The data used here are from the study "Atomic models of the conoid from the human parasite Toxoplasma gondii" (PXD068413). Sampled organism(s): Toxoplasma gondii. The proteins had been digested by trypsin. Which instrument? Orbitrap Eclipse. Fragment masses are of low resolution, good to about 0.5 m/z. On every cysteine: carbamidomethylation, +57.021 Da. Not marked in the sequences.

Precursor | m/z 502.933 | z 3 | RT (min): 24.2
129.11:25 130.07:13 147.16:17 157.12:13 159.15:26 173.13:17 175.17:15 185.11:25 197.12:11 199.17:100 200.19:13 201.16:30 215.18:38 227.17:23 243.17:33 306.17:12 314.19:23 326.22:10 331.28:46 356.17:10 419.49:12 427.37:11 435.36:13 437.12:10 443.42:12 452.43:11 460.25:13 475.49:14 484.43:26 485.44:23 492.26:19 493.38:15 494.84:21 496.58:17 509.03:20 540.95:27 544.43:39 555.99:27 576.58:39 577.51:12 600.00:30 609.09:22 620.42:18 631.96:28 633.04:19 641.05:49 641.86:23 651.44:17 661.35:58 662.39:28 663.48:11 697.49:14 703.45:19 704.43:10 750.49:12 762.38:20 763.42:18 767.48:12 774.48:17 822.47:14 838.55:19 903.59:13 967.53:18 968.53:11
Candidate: LIEALEAM[Oxidation]KGSNSK - 99%
Modifications: oxidation on M8
Calculated mass: 1505.7759 Da
Bonds covered: 10 of 13
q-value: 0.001
Organism: Toxoplasma gondii
Fragment matches: 129.11 y1-H2O+; 147.16 y1+; 199.17 a2+; 227.17 b2+; 356.17 b3+; 427.37 b4+; 435.36 y4+ or b8-H2O++; 484.43 y9++; 492.26 y5+; 540.95 y10++; 576.58 y11++; 620.42 y6+; 641.05 y12++; 651.44 b6-H2O+; 697.49 y13++; 767.48 y7+; 838.55 y8+; 967.53 y9+; 968.53 y9+ iso1